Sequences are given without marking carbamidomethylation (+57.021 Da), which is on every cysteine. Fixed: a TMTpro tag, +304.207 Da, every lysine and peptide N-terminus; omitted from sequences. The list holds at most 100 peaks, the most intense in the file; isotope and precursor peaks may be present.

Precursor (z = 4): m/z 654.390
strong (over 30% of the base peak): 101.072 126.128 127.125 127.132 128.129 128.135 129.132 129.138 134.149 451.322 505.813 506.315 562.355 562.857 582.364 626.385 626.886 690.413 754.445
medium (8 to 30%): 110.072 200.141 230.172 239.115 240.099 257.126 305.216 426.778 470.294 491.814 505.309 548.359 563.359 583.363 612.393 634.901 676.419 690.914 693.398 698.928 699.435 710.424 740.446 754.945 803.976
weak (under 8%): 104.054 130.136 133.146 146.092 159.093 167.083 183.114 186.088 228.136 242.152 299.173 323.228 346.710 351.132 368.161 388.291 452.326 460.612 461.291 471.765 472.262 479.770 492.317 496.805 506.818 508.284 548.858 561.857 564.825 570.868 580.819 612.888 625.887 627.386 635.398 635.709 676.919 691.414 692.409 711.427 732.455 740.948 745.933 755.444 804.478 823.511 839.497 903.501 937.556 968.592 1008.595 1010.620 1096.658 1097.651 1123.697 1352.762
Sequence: KDSAIQQQVANLQMK - very high, 99%
PTMs: only the fixed ones
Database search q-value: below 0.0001
Neutral mass: 2613.531 Da
Peak assignments:
  101.072 Imm-Q
  104.054 Imm-M
  126.128 tag reporter
  127.125 tag reporter
  127.132 tag reporter
  128.129 tag reporter
  128.135 tag reporter
  129.132 tag reporter
  129.138 tag reporter
  130.136 tag reporter
  133.146 tag reporter
  134.149 tag reporter
  186.088 int(AN)
  200.141 int(QV-CO)
  228.136 int(QV)
  242.152 int(IQ)
  257.126 int(QQ)
  299.173 int(QVA)
  305.216 cleaved tag
  426.778 b2++
  451.322 y1
  452.326 y1 isotope
  461.291 b3-H2O++
  470.294 b3++
  496.805 b4-H2O++
  505.813 b4++
  506.315 b4++ isotope
  506.818 b4++ 2nd isotope
  562.355 b5++
  562.857 b5++ isotope
  563.359 b5++ 2nd isotope
  582.364 y2
  583.363 y2 isotope
  626.385 b6++
  626.886 b6++ isotope
  627.386 b6++ 2nd isotope
  690.413 b7++
  690.914 b7++ isotope
  691.414 b7++ 2nd isotope
  692.409 y3-H2O
  693.398 y3-NH3
  710.424 y3
  711.427 y3 isotope
  745.933 b8-NH3++
  754.445 b8++
  754.945 b8++ isotope
  755.444 b8++ 2nd isotope
  803.976 b9++
  804.478 b9++ isotope
  823.511 y4
  839.497 b10++
  937.556 y5
  1008.595 y6
  1010.620 b4
  1123.697 b5

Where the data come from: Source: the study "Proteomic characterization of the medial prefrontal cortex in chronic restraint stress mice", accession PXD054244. Sample organism: Mus musculus. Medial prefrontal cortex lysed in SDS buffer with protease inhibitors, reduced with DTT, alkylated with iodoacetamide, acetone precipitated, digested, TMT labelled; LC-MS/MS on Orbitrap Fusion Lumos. Recorded for this sample: material: medial prefrontal cortex. Cleavage enzyme: trypsin. MS/MS acquired on Orbitrap Fusion Lumos.